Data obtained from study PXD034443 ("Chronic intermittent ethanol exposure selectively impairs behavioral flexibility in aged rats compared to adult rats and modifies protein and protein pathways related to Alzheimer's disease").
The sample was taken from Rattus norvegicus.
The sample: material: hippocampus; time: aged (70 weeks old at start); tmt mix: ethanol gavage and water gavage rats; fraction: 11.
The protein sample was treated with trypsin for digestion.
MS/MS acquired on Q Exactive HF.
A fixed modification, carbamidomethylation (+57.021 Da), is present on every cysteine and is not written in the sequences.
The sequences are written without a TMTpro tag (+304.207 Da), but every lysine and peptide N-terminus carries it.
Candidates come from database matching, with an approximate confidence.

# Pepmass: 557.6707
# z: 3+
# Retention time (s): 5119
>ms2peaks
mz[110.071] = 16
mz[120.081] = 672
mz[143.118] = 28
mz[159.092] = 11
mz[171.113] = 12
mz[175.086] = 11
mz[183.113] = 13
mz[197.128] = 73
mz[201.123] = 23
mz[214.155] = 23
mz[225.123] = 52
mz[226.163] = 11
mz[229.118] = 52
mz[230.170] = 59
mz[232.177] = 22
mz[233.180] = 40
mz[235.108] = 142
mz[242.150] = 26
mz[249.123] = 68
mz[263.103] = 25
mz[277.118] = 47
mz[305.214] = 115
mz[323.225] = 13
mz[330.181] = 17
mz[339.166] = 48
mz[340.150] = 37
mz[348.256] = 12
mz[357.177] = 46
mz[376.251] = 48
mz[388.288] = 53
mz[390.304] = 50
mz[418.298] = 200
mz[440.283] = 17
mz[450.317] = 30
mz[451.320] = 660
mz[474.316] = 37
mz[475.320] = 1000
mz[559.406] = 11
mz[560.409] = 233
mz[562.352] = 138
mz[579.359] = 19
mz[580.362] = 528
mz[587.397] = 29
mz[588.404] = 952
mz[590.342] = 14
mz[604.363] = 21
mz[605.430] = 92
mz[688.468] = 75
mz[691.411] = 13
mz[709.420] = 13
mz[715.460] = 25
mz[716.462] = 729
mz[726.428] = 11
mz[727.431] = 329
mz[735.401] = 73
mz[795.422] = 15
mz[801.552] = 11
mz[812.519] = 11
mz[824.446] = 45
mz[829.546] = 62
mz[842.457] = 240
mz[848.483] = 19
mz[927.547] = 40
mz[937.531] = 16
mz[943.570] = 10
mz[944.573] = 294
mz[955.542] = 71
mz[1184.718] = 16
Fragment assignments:
ion	m/z
y1 +K	451.320
y1++	226.163
y2 +E	580.362
y3 +F	727.431
y4 +D	842.457
y5 +L	955.542
b1 +L	418.298
b2 +G	475.320
b3 +I	588.404
b4 +Q	716.462
b5 +L	829.546
b6 +D	944.573
y2-H2O	562.352
y3-H2O	709.420
y4-H2O	824.446
y5-H2O	937.531
b5-NH3	812.519
b6-NH3	927.547
a1	390.304
a3	560.409
a4	688.468
a5	801.552
internal GI-CO	143.118
internal GI	171.113
internal LD-CO	201.123
internal IQ-CO	214.155
internal LD	229.118
internal DF-CO	235.108
internal IQ	242.150
internal FE-CO	249.123
internal DF	263.103
internal FE	277.118
internal QLD	357.177
imm. F	120.081
whole tag	305.214
Putative peptide: LGIQLDFEK (99%)
Modified residues: only the fixed ones | Monoisotopic mass: 1669.9900 Da | Explained intensity: 88% | Bond coverage: 8 of 8